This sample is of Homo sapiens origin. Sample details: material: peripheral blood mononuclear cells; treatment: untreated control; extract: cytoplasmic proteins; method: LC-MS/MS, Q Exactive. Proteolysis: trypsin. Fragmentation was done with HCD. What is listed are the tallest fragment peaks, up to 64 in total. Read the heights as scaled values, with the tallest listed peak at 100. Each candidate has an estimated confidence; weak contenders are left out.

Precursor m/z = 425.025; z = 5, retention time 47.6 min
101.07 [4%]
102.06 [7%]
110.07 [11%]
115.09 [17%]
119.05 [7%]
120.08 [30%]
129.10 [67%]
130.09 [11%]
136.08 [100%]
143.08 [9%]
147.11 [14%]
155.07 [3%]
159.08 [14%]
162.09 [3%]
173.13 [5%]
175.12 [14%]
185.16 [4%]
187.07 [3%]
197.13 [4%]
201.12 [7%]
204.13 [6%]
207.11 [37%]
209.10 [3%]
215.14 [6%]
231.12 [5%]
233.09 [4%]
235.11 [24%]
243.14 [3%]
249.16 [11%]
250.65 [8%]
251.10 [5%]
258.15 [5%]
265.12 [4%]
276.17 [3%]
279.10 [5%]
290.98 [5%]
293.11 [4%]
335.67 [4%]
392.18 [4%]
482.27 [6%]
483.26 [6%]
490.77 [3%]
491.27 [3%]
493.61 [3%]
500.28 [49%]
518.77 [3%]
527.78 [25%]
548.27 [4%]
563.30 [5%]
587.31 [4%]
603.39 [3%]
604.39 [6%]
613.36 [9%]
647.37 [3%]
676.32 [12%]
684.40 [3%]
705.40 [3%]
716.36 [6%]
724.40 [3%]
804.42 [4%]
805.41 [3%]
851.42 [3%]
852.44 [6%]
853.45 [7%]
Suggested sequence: LYDAYELKHALKGAGTNEK [good, 90%]
Formula: C95H149N25O30
Calculated monoisotopic mass: 2120.0902 Da
Cleavages seen: 6 of 18
Protein match: Annexin A5 (ANXA5, P08758)
Assigned peaks:
  102.06 E immonium
  110.07 H immonium
  129.10 y1-H2O
  130.09 y1-NH3
  136.08 Y immonium
  147.11 y1
  249.16 a2
  258.15 y2-H2O
  392.18 b3
  548.27 y5
  563.30 y11++
  676.32 y7
  804.42 y8